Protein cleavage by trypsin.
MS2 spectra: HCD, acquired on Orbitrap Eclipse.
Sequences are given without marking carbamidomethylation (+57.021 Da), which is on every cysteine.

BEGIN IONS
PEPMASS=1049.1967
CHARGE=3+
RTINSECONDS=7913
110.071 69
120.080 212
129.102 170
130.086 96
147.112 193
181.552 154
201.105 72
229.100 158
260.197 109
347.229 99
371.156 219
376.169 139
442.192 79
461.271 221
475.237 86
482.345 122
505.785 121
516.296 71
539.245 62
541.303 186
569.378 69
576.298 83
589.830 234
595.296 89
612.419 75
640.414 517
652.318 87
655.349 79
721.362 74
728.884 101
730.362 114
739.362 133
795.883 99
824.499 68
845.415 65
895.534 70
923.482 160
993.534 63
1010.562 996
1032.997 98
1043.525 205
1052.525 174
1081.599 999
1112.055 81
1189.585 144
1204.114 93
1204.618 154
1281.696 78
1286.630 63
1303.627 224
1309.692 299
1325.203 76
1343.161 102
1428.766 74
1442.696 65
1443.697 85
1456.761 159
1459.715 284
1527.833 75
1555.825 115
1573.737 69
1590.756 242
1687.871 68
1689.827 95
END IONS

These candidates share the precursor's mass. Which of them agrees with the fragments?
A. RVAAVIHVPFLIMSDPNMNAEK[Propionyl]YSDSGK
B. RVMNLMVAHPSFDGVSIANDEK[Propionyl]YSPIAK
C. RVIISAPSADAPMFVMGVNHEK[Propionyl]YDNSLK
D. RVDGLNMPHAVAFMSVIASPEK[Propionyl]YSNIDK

C - RVIISAPSADAPMFVMGVNHEK[Propionyl]YDNSLK. Ion types: b and y; matched: 1 for A, 1 for B, 38 for C and 9 for D.

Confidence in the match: 0.90
Matched peaks: 1081.599 = b11, 1010.562 = b10, 640.414 = b6, 1309.692 = b13, 1459.715 = y12, 1590.756 = y13, 589.830 = b12++, 1303.627 = y10, 461.271 = y4, 371.156 = internal PSAD, 120.080 = b2-NH3++, 1043.525 = p-NH3+++, 147.112 = y1, 541.303 = b11++, 1052.525 = y8, 129.102 = y1-H2O, 923.482 = y7, 1456.761 = b14, 229.100 = internal PM, 1204.618 = b22++ isotope, 1189.585 = y9, 376.169 = internal PMF, 739.362 = y6, 482.345 = b4, 505.785 = b10++, 1555.825 = b15, 730.362 = y12++, 260.197 = y2, 1343.161 = b24++, 728.884 = b14++, 347.229 = y3, 795.883 = y13++, 1032.997 = y17++, 130.086 = y1-NH3, 1689.827 = y14, 1204.114 = b22++, 595.296 = y9++, 652.318 = y10++, 475.237 = internal PMFV, 1443.697 = b26++, 576.298 = y5, 1112.055 = b21++, 442.192 = internal PSADA, 655.349 = b13++, 1281.696 = a13, 612.419 = a6, 1527.833 = a15, 1428.766 = a14, 201.105 = internal PM-CO, 895.534 = b9, 110.071 = imm(H), 569.378 = b5, 1573.737 = y13-NH3, 824.499 = b8, 1442.696 = y12-NH3, 845.415 = y14++, 993.534 = b10-NH3, 539.245 = internal PSADAP